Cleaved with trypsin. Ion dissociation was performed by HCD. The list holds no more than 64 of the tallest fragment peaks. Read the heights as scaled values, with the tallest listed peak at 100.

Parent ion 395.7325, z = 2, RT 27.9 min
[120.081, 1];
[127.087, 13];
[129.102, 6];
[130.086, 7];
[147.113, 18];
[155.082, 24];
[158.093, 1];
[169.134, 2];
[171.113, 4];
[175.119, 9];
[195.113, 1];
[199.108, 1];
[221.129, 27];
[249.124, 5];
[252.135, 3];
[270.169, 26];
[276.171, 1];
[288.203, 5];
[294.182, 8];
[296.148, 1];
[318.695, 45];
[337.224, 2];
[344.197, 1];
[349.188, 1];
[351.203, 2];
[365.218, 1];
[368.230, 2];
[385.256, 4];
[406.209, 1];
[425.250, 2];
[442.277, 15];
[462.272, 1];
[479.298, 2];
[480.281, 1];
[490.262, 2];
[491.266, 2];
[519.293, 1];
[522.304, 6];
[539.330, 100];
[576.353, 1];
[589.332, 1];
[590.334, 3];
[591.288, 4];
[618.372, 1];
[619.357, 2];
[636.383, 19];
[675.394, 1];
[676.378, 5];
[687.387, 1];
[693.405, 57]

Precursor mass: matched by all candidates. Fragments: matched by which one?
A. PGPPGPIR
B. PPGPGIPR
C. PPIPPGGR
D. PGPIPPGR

Candidate A. Count of matched b and y ions: 13 for A, 11 for B, 3 for C and 10 for D.

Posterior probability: 0.99
Fragment annotation:
m/z 539.330: y5
m/z 693.405: y7
m/z 318.695: y6^2
m/z 270.169: y5^2
m/z 155.082: b2
m/z 636.383: y6
m/z 442.277: y4
m/z 127.087: a2
m/z 175.119: y1
m/z 522.304: y5-NH3
m/z 288.203: y2
m/z 676.378: y7-NH3
m/z 385.256: y3
m/z 252.135: b3
m/z 368.230: y3-NH3
m/z 619.357: y6-NH3
m/z 425.250: y4-NH3
m/z 195.113: PP internal
m/z 365.218: PGPI internal
m/z 158.093: y1-NH3
m/z 462.272: PPGPI internal
m/z 406.209: b5
m/z 349.188: b4